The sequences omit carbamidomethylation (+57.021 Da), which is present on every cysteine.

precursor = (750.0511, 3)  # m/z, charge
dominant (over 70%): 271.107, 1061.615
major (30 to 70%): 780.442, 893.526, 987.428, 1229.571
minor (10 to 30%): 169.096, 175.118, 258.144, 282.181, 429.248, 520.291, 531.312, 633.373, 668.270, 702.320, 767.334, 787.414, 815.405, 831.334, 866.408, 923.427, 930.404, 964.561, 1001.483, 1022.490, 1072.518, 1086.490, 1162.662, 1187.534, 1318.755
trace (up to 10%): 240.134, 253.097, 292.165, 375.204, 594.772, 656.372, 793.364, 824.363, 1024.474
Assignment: YKGDGM[Oxidation]YVGVTPALFINMKK [0.99]
Modified residues: oxidation on M6
Chemical formula: C103H162N24O28S2
Precursor error: -5.2 ppm
Intensity explained: 71%
Backbone bonds with an ion: 12 of 19
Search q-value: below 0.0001
Source protein: Outer membrane protein beta-barrel domain-containing protein (Fjoh_1517, A5FJR6)
Position in protein: 131-150
Taxon: Flavobacterium johnsoniae
Neutral mass: 2247.131 Da
Residues the ladder does not order: Y1-K2, G3-M6, N17-K20
Ions assigned: 169.096 int. PA | 240.134 int. GVT-18 | 258.144 int. GVT | 282.181 int. PAL | 292.165 b2 | 375.204 int. FIN | 429.248 int. PALF | 520.291 y4 | 531.312 y9^2 | 633.373 y5 | 656.372 int. PALFIN | 668.270 b6 | 767.334 b7-64 | 780.442 y6 | 831.334 b7 | 866.408 b8-64 | 893.526 y7 | 923.427 b9-64 | 930.404 b8 | 964.561 y8 | 987.428 b9 | 1022.490 b10-64 | 1061.615 y9 | 1086.490 b10 | 1162.662 y10 | 1187.534 b11 | 1318.755 y12

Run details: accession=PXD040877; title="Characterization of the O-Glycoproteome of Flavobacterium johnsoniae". The specimen is from Flavobacterium johnsoniae UW101. Conditions of this sample: strain: UW101; extract: SDS-PAGE gel bands, trypsin digest. The digest was prepared with trypsin. MS/MS acquired on Orbitrap Fusion Lumos.